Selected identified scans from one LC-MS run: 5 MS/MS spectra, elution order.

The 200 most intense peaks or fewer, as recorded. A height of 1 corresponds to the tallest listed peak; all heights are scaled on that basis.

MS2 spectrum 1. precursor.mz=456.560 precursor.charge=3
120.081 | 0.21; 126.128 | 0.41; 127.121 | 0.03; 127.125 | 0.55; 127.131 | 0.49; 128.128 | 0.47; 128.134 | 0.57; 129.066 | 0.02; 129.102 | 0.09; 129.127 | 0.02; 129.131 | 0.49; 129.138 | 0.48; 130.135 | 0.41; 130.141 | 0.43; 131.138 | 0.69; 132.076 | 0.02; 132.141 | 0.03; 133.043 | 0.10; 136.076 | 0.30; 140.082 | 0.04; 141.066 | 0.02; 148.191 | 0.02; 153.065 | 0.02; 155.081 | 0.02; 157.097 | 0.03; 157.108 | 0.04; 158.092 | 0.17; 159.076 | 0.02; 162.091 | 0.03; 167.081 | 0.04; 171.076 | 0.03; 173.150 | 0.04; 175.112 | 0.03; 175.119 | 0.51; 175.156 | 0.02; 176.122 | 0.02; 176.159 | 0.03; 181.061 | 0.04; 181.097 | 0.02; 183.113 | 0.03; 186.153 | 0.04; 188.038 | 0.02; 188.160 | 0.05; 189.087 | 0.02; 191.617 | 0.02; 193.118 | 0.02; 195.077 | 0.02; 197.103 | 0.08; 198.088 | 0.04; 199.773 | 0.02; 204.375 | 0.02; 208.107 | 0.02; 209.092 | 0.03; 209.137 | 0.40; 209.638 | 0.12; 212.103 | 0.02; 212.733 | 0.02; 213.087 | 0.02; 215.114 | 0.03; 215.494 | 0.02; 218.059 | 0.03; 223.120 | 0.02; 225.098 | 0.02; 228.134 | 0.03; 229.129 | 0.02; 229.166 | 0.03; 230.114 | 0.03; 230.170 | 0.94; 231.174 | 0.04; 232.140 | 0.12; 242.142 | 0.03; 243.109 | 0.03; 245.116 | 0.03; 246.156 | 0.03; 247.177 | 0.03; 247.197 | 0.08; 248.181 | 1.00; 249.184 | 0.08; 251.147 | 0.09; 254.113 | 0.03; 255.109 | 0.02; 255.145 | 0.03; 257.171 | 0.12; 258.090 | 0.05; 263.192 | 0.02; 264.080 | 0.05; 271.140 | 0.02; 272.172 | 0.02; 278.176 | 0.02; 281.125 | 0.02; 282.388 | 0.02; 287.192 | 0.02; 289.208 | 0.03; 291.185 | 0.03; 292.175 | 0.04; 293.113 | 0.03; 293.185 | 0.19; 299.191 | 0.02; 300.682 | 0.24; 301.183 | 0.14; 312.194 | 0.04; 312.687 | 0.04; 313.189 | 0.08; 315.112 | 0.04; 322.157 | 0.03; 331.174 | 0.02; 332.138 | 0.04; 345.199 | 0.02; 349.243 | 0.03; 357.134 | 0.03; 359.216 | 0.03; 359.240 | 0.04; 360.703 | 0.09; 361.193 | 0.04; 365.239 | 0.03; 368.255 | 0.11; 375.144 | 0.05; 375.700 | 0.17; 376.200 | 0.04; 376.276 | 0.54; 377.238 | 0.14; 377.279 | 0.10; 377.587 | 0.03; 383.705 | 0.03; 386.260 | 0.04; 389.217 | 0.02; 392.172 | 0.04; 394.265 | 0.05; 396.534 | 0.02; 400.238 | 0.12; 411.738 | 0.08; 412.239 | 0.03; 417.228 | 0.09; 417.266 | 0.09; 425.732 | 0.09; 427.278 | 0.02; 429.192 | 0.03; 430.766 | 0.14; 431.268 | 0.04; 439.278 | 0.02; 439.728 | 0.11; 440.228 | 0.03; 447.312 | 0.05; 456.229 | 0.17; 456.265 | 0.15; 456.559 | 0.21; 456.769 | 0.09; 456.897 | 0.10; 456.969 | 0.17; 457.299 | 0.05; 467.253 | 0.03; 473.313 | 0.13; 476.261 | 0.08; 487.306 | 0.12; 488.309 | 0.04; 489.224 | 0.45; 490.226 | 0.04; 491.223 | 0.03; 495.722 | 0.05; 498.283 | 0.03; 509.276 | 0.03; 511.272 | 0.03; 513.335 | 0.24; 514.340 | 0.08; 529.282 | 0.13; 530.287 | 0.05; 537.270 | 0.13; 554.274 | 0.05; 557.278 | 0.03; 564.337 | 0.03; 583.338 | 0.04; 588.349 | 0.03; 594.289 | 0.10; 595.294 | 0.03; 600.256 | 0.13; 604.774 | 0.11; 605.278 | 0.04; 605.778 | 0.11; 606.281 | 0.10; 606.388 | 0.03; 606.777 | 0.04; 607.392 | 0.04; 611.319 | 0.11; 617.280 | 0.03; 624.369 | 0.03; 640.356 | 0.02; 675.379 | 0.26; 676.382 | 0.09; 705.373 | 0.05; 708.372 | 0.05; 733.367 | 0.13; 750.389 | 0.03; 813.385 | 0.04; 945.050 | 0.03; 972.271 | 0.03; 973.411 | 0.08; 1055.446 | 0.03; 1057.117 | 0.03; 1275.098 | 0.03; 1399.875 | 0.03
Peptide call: (+229.16)-FC(+57.02)GRQPC(+57.02)GR via the M+1 peak
Reliability: 99%
Molecular formula: C53[13C]4H92N19[15N]O15S2 | Calculated monoisotopic mass: 1365.6597 Da | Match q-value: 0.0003
What each peak is:
230.17 whole tag
131.14 reporter
128.13 reporter
127.13 reporter
175.12 y1
129.13 reporter
127.13 reporter
129.14 reporter
128.13 reporter
489.22 y4
130.14 reporter
126.13 reporter
130.14 reporter
120.08 imm F
158.09 y1-NH3
456.23 precursor+++
375.70 b4++
377.24 b1
537.27 b2
733.37 b4-NH3
600.26 y5-NH3
232.14 y2
439.73 b5++
594.29 b3
133.04 imm C(cam)
973.41 y8-NH3
375.14 y3-NH3
495.72 y8++
376.20 b4++ isotope
490.23 y4 isotope
813.39 y7-NH3
157.11 y1-H2O
231.17 whole tag isotope
392.17 y3
315.11 int(PC(+57.02)G)
245.12 y4++
617.28 y5
595.29 b3 isotope
440.23 b5++ isotope
509.28 a2
349.24 a1
127.12 reporter
132.14 reporter isotope
215.11 y2-NH3
750.39 b4
129.13 reporter
176.12 y1 isotope

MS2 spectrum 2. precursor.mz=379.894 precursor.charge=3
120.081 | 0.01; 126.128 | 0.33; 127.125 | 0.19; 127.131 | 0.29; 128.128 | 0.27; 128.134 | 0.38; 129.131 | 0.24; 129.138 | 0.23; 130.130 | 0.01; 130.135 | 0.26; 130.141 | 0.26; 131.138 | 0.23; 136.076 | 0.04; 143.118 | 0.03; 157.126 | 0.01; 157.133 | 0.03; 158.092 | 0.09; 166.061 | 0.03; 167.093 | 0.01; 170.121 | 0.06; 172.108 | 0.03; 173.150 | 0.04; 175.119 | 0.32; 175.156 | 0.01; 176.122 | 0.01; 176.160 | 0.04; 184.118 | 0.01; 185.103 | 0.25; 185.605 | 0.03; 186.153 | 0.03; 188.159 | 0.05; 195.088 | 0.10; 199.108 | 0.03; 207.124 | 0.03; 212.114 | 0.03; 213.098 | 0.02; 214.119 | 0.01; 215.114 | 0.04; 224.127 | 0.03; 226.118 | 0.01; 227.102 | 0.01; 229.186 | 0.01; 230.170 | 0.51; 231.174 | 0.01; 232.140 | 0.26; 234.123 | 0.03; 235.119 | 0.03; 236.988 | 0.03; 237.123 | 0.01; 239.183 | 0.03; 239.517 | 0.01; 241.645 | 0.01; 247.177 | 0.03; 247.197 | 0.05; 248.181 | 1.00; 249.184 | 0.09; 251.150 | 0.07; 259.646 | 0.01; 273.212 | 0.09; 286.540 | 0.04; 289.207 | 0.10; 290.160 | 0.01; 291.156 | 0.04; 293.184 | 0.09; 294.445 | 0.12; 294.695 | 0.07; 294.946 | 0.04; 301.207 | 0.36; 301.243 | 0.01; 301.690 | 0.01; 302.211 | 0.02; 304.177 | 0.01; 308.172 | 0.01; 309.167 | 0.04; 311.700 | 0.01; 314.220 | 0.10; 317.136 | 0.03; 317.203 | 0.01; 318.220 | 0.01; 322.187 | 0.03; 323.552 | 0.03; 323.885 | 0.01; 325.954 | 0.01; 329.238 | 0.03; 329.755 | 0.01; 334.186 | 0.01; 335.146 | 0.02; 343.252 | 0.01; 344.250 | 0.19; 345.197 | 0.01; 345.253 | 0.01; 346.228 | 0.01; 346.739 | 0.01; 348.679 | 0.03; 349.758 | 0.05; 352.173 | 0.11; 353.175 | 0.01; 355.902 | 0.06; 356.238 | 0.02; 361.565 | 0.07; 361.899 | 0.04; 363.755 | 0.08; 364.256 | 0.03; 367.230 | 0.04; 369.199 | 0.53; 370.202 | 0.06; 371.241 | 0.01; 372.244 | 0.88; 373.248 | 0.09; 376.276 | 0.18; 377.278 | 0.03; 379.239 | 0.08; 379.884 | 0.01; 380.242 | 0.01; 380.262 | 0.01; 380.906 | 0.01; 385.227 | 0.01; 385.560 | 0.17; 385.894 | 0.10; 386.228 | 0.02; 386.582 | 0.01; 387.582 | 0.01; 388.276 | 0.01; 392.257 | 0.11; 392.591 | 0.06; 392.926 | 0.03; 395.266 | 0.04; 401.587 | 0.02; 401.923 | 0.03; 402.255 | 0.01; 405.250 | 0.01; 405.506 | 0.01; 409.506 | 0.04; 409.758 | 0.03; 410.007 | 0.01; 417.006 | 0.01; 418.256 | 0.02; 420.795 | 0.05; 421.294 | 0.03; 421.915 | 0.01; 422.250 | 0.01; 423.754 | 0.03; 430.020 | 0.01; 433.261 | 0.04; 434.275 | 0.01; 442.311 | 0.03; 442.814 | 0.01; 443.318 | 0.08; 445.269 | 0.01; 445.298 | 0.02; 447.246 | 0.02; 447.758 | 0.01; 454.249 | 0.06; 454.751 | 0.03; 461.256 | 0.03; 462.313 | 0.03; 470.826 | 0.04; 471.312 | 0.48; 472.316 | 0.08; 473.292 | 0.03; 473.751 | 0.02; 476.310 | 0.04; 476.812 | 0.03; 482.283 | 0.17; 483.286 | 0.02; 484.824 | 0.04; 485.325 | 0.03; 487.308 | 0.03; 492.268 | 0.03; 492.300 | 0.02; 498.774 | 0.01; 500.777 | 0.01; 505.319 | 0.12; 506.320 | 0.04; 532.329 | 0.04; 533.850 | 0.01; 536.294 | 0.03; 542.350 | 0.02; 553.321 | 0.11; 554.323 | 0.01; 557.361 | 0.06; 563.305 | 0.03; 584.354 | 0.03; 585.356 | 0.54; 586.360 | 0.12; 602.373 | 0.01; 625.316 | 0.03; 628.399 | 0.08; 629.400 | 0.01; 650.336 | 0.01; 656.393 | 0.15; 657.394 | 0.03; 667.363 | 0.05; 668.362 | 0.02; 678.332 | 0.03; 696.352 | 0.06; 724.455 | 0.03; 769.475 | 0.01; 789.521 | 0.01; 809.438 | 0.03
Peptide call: (+229.16)-AAVNALHGR
Reliability: 99%
Molecular formula: C46[13C]4H85N16[15N]O13 | Calculated monoisotopic mass: 1136.6617 Da | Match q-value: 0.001
What each peak is:
372.24 b2
585.36 b4
369.20 y3
230.17 whole tag
471.31 b3
128.13 reporter
301.21 b1
126.13 reporter
175.12 y1
127.13 reporter
128.13 reporter
130.14 reporter
232.14 y2
130.14 reporter
185.10 y3++
129.13 reporter
131.14 reporter
129.14 reporter
344.25 a2
127.13 reporter
482.28 y4
656.39 b5
586.36 b4 isotope
352.17 y3-NH3
553.32 y5
195.09 int(HG)
273.21 a1
158.09 y1-NH3
373.25 b2 isotope
443.32 a3
472.32 b3 isotope
628.40 a5
251.15 int(LH)
557.36 a4
370.20 y3 isotope
667.36 y6
215.11 y2-NH3
657.39 b5 isotope
536.29 y5-NH3
322.19 int(ALH)
185.61 y3++ isotope
302.21 b1 isotope
668.36 y6 isotope
483.29 y4 isotope
629.40 a5 isotope
231.17 whole tag isotope
241.65 y4++
308.17 int(LHG)
167.09 int(HG-CO)
650.34 y6-NH3
345.25 a2 isotope
554.32 y5 isotope
130.13 reporter
214.12 int(VN)
176.12 y1 isotope
334.19 y6++
769.48 b6
353.18 y3-NH3 isotope

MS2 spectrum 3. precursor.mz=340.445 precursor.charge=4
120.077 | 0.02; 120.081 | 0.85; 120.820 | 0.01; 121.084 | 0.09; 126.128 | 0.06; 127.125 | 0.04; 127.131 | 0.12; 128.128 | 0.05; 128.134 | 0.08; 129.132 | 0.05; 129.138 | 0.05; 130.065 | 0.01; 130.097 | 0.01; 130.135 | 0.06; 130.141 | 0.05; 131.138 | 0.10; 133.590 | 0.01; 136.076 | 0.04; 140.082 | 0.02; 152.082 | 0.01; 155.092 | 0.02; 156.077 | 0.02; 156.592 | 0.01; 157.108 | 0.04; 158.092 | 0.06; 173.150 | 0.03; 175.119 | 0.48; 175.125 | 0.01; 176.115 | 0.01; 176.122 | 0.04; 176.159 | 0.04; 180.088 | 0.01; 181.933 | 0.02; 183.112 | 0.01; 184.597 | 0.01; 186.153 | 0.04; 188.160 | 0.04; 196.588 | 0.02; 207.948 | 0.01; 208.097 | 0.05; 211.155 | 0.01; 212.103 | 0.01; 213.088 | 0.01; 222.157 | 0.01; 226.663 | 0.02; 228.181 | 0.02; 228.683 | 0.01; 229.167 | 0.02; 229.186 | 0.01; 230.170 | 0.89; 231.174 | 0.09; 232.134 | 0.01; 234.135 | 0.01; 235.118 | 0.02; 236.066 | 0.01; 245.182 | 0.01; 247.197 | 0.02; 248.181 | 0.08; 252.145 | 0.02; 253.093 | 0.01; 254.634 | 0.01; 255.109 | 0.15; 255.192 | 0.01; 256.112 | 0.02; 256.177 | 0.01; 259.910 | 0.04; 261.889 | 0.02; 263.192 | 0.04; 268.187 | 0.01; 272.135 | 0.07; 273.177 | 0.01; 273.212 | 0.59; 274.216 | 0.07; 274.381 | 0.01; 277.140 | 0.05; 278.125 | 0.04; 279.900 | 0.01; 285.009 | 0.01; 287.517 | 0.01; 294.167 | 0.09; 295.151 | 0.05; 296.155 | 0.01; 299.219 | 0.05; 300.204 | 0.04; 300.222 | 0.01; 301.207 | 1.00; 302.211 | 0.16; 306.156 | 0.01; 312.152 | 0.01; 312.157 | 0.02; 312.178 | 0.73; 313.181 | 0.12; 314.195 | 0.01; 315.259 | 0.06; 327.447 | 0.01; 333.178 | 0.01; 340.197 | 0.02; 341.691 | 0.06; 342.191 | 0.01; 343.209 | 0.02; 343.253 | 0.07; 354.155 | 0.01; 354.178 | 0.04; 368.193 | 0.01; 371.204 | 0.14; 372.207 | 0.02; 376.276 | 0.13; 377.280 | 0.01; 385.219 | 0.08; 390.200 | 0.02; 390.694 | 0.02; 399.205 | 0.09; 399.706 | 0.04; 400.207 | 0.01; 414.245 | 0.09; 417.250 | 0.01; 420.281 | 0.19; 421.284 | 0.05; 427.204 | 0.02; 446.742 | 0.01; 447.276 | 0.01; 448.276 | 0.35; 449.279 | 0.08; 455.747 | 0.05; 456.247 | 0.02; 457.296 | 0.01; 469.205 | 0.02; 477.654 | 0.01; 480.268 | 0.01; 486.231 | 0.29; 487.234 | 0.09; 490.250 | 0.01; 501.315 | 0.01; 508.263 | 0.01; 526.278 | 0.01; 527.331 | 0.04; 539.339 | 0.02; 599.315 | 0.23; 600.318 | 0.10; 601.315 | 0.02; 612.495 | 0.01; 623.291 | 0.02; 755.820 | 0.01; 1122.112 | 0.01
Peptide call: (+229.16)-AFLDRVDHR via the M+1 peak
Reliability: 99%
Molecular formula: C57[13C]4H97N18[15N]O16 | Calculated monoisotopic mass: 1356.7465 Da | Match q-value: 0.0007
What each peak is:
301.21 b1
230.17 whole tag
120.08 imm F
312.18 y2
273.21 a1
175.12 y1
448.28 b2
486.23 int(DRVD)
420.28 a2
302.21 b1 isotope
371.20 int(DRV)
313.18 y2 isotope
127.13 reporter
131.14 reporter
121.08 imm F isotope
487.23 int(DRVD) isotope
231.17 whole tag isotope
294.17 y2-H2O
399.21 y6++
128.13 reporter
385.22 int(LDR)
449.28 b2 isotope
272.14 int(DR)
274.22 a1 isotope
130.14 reporter
158.09 y1-NH3
126.13 reporter
129.13 reporter
421.28 a2 isotope
128.13 reporter
129.14 reporter
295.15 y2-NH3
130.14 reporter
455.75 y7++
157.11 y1-H2O
176.12 y1 isotope
127.13 reporter
399.71 y6++ isotope
228.18 int(RV-CO)
456.25 y7++ isotope
372.21 int(DRV) isotope
427.20 y3
390.69 y6-NH3++
390.20 y6-H2O++
508.26 y4-H2O
446.74 y7-H2O++
333.18 y5-NH3++
526.28 y4
156.59 y2++
254.63 y4-H2O++
400.21 y6++ 2nd isotope
253.09 int(DH)
256.18 int(RV)
296.16 y2-NH3 isotope

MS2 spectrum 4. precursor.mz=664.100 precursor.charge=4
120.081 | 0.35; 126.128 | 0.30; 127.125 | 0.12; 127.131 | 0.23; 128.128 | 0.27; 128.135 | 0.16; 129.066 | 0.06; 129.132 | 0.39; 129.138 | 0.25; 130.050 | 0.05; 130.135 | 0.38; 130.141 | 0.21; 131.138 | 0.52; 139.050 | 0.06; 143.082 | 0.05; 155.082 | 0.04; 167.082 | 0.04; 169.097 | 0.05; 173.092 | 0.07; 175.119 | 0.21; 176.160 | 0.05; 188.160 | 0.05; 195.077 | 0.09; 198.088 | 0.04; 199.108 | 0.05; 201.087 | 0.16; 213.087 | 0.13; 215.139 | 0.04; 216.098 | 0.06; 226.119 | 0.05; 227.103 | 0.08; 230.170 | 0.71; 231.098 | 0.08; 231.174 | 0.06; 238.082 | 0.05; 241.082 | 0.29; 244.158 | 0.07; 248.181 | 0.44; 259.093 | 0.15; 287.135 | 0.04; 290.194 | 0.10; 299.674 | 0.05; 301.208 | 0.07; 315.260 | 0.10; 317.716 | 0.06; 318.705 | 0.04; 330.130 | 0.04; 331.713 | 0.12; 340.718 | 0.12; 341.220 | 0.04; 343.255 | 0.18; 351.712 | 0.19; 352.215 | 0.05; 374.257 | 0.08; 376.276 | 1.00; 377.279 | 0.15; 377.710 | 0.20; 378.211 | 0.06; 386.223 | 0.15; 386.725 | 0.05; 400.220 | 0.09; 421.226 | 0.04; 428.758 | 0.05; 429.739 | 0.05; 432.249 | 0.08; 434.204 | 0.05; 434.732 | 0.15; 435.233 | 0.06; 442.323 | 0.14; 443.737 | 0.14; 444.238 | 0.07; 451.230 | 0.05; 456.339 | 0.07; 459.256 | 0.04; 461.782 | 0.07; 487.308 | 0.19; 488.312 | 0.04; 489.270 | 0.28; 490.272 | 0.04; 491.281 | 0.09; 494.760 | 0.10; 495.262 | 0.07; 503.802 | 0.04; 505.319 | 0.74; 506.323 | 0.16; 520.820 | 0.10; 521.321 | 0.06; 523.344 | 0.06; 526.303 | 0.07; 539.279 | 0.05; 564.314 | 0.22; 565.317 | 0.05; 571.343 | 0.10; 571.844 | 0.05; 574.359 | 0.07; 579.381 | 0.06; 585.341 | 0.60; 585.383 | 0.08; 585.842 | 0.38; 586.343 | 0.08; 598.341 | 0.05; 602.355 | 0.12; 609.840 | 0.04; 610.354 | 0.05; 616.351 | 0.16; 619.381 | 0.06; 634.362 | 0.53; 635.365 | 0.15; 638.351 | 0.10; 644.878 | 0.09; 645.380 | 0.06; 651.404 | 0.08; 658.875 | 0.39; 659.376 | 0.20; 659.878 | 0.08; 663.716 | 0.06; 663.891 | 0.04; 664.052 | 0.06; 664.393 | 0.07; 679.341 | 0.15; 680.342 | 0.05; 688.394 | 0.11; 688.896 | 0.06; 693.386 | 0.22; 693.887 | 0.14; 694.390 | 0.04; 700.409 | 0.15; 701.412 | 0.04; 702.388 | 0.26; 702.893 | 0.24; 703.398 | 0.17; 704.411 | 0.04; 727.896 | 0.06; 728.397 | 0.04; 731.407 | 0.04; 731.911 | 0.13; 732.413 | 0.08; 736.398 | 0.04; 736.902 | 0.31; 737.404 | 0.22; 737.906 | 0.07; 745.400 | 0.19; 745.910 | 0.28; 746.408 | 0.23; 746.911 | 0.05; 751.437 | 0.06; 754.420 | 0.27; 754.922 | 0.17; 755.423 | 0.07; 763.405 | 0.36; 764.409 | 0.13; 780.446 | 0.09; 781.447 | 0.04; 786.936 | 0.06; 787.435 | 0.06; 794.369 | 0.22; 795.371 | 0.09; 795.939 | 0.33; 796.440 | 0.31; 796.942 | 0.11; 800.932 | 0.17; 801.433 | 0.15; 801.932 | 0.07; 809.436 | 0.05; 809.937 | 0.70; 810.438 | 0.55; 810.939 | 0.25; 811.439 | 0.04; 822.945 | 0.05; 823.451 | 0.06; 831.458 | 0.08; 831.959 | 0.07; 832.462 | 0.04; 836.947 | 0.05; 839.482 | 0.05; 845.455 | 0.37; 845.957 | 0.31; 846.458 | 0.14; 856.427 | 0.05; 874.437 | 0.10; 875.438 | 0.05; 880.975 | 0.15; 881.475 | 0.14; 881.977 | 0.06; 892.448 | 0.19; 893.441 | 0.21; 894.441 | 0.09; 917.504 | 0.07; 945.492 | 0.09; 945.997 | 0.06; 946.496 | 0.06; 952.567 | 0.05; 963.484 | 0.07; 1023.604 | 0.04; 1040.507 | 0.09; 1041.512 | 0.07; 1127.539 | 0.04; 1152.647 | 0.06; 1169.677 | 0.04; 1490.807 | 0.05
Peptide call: (+229.16)-LLEDRLAEFSSQAAEEEEK(+229.16) via the M+1 peak
Reliability: 99%
Molecular formula: C109[13C]8H188N26[15N]2O41 | Calculated monoisotopic mass: 2651.3696 Da | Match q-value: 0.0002
What each peak is:
376.28 y1
505.32 y2
230.17 whole tag
809.94 b12++
585.34 b8++
810.44 b12++ isotope
634.36 y3
131.14 reporter
129.13 reporter
658.88 b9++
130.14 reporter
585.84 b8++ isotope
845.46 b13++
763.41 y4
120.08 imm F
736.90 b11-H2O++
845.96 b13++ isotope
126.13 reporter
241.08 int(EE-H2O)
745.91 b11++
128.13 reporter
702.39 b10++
129.14 reporter
810.94 b12++ 2nd isotope
702.89 b10++ isotope
127.13 reporter
746.41 b11++ isotope
693.39 b10-H2O++
737.40 b11-H2O++ isotope
130.14 reporter
659.38 b9++ isotope
745.40 y4-H2O
892.45 y5
487.31 y2-H2O
343.26 b1
800.93 b12-H2O++
703.40 b10++ 2nd isotope
128.14 reporter
506.32 y2 isotope
616.35 y3-H2O
201.09 int(AE)
700.41 b4
377.28 y1 isotope
801.43 b12-H2O++ isotope
635.37 y3 isotope
259.09 int(EE)
880.98 b14++
693.89 b10-H2O++ isotope
881.48 b14++ isotope
846.46 b13++ 2nd isotope
764.41 y4 isotope
127.13 reporter
874.44 y5-H2O
520.82 b7++
315.26 a1
945.49 b15++
586.34 b8++ 2nd isotope
585.38 b3
231.10 int(EE-CO)
659.88 b9++ 2nd isotope
737.91 b11-H2O++ 2nd isotope
963.48 y6
173.09 int(AE-CO)
801.93 b12-H2O++ 2nd isotope
456.34 b2
244.16 y2-H2O++
946.00 b15++ isotope
1152.65 b8-NH3
881.98 b14++ 2nd isotope
216.10 int(SQ)
946.50 b15++ 2nd isotope
231.17 whole tag isotope
521.32 b7++ isotope
746.91 b11++ 2nd isotope
836.95 b13-NH3++
143.08 int(AA)
428.76 b5++
875.44 y5-H2O isotope
952.57 b6-NH3
839.48 b5-NH3
1490.81 b11
811.44 b12++ 3rd isotope
1023.60 b7-NH3
488.31 y2-H2O isotope
198.09 int(SQ-H2O)
701.41 b4 isotope
287.14 int(SQA)
694.39 b10-H2O++ 2nd isotope
1169.68 b8
330.13 int(AEE)

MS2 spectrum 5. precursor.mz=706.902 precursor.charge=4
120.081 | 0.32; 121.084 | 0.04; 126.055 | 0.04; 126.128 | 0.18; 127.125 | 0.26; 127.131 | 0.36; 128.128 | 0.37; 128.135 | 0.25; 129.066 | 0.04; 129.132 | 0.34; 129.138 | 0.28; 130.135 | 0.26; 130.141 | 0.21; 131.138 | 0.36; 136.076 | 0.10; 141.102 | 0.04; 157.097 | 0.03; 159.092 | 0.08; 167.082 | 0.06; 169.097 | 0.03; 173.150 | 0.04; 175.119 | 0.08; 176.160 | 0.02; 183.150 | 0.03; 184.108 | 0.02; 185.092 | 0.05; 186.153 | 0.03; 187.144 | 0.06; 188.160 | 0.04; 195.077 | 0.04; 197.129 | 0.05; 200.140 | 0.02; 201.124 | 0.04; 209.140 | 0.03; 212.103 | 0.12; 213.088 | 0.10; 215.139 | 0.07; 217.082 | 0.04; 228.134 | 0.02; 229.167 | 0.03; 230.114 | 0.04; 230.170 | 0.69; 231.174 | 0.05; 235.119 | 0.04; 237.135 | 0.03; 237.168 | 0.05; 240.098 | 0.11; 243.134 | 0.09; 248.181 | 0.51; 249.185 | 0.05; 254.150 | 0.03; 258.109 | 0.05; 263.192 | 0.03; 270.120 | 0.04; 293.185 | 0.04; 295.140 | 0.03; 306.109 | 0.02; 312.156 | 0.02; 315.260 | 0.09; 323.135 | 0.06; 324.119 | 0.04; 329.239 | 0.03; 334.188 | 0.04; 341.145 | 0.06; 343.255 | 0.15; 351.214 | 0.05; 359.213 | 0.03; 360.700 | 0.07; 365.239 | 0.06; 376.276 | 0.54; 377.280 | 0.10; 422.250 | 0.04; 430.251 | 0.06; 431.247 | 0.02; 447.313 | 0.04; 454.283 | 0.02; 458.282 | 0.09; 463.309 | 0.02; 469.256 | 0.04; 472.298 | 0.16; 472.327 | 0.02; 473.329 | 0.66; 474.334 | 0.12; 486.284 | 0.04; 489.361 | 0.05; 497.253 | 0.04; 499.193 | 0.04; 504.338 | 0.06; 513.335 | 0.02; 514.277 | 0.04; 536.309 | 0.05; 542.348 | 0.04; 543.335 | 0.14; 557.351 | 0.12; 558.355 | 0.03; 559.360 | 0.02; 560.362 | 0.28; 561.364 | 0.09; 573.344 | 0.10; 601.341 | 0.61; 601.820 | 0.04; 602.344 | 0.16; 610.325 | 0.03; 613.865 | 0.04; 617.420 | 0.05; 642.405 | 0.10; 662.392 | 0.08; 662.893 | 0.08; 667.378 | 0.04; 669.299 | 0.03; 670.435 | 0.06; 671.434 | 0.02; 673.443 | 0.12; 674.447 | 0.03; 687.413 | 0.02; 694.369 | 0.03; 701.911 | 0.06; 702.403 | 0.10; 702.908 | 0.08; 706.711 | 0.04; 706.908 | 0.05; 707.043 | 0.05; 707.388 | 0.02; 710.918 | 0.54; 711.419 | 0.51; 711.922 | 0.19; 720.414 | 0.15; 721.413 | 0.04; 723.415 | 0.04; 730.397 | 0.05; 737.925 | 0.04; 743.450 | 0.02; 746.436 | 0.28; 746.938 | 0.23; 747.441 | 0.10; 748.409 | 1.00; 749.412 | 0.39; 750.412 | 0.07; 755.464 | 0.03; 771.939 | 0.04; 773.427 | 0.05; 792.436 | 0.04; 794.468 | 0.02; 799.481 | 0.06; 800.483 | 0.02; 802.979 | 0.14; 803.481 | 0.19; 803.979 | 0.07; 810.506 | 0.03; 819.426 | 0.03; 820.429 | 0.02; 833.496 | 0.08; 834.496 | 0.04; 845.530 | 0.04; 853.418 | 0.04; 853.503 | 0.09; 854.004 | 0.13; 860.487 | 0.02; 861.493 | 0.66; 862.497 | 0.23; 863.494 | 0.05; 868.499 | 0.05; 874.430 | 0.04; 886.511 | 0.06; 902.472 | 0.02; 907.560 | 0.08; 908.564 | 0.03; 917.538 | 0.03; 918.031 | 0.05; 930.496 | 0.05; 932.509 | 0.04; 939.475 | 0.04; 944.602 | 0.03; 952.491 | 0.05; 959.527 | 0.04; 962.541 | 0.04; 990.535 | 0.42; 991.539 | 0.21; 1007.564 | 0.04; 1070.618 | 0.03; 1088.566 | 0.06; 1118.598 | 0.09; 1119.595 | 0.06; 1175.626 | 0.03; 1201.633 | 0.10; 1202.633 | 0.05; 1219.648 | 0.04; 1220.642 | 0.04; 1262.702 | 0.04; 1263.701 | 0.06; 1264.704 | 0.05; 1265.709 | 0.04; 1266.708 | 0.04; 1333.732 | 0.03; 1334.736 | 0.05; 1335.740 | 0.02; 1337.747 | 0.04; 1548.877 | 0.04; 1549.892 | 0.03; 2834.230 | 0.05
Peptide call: (+229.16)-IEEFLEQTLAPPRYPHLSPK(+229.16) via the M+1 peak
Reliability: 99%
Molecular formula: C126[13C]8H209N29[15N]2O35 | Calculated monoisotopic mass: 2822.5736 Da | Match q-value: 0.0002
What each peak is:
748.41 b4
230.17 whole tag
861.49 b5
473.33 y2
601.34 b3
710.92 y10++
376.28 y1
711.42 y10++ isotope
990.54 b6
749.41 b4 isotope
128.13 reporter
127.13 reporter
131.14 reporter
129.13 reporter
120.08 imm F
560.36 y3
746.44 y11++
129.14 reporter
130.14 reporter
127.13 reporter
128.14 reporter
746.94 y11++ isotope
862.50 b5 isotope
130.14 reporter
991.54 b6 isotope
803.48 y12++ isotope
711.92 y10++ 2nd isotope
126.13 reporter
472.30 b2
602.34 b3 isotope
343.26 b1
720.41 a4
802.98 y12++
543.34 y3-NH3
854.00 y13++ isotope
474.33 y2 isotope
673.44 y4
212.10 int(QT-H2O)
240.10 int(EQ-H2O)
136.08 imm Y
1201.63 b8-H2O
747.44 y11++ 2nd isotope
377.28 y1 isotope
573.34 a3
1118.60 b7
853.50 y13++
315.26 a1
243.13 int(LE)
561.36 y3 isotope
833.50 a5
662.39 y9++
662.89 y9++ isotope
907.56 y6
215.14 int(TL)
803.98 y12++ 2nd isotope
750.41 b4 2nd isotope
167.08 int(SP-H2O)
1119.60 b7 isotope
187.14 int(TL-CO)
701.91 y10-H2O++
197.13 int(TL-H2O)
863.49 b5 2nd isotope
185.09 int(SP)
237.17 y2++
1202.63 b8-H2O isotope
231.17 whole tag isotope
730.40 b4-H2O
258.11 int(EQ)
351.21 int(PPR)
834.50 a5 isotope
721.41 a4 isotope
230.11 int(QT)
1220.64 b8 isotope
613.87 y8++
422.25 int(APPR)
235.12 int(PH)
737.93 y11-NH3++
542.35 y3-H2O
1219.65 b8
141.10 int(AP-CO)
962.54 a6
514.28 int(PPRY)
121.08 imm F isotope
201.12 int(LS)
1070.62 y7
908.56 y6 isotope
674.45 y4 isotope
810.51 y5
169.10 int(AP)
157.10 int(SP-CO)
917.54 y14++
794.47 y12-NH3++
454.28 y6++

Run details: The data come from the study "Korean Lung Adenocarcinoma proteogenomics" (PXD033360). Biological source: Homo sapiens. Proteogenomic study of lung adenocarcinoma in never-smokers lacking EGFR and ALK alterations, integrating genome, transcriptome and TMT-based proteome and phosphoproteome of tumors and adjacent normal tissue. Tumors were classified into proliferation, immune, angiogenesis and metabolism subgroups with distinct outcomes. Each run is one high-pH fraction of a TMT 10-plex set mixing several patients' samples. The sample: material: lung tissue; clinical group: never-smoker lung adenocarcinoma without EGFR or ALK alteration; extract: tryptic peptides, high-pH reversed-phase fraction, global proteome; fraction: 1. The digest was prepared with trypsin. How were the spectra acquired? On Q Exactive, using HCD.